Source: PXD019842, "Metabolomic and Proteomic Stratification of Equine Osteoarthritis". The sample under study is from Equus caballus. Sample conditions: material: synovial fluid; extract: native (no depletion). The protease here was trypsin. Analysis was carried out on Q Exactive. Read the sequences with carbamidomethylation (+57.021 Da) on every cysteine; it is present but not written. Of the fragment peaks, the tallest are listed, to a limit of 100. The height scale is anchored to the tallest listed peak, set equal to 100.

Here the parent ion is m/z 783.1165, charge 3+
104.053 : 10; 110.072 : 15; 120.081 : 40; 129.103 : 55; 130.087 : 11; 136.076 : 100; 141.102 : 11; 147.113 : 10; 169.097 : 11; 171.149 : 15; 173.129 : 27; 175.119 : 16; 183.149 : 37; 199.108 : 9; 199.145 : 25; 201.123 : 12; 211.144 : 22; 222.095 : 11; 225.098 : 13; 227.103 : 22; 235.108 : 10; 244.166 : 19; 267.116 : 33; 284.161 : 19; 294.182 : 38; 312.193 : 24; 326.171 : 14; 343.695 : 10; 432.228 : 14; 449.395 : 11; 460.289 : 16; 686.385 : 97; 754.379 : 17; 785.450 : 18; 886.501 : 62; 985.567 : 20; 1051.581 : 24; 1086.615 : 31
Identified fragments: 120.081: imm. F | 136.076: imm. Y | 171.149: a2 | 173.129: TV-CO internal | 175.119: y1 | 183.149: PI-CO internal | 199.108: PE-CO internal | 199.145: b2 | 201.123: TV internal | 211.144: PI internal | 227.103: PE internal | 294.182: PIT-H2O internal | 312.193: PIT internal | 326.171: VPE internal | 343.695: y6^2 | 460.289: y4 | 686.385: y6 | 785.450: y7 | 886.501: y8 | 985.567: y9 | 1051.581: b9 | 1086.615: y10
Best candidate: VVVKLFDSYPITVTVPEVVSR (good)
PTMs: none
Mass error: +3.3 ppm
Share of listed intensity explained: 72%
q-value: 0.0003
Organism: Equus caballus
Precursor neutral mass: 2346.328 Da